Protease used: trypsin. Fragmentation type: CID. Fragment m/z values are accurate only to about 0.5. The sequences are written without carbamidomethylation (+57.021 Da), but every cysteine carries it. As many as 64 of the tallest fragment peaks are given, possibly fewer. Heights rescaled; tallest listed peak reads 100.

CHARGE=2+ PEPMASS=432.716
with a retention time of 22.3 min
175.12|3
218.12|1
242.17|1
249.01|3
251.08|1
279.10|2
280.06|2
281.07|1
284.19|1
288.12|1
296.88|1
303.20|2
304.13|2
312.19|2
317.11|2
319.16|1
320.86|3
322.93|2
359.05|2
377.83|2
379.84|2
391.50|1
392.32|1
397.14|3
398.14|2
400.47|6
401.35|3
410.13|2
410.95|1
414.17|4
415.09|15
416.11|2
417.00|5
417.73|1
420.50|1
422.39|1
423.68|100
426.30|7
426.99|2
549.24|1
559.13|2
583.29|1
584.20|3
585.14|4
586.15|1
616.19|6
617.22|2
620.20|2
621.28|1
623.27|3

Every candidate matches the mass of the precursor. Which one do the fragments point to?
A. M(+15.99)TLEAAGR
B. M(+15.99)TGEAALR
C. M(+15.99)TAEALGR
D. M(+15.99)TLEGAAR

(B)
Tally of matched b and y ions: 5 for A, 7 for B, 5 for C and 5 for D.

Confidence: fairly confident, 95%
Explained peaks: 175.12 y1; 249.01 b2; 417.00 b4-18; 423.68 parent-18^2; 616.19 y6; 617.22 y6 isotope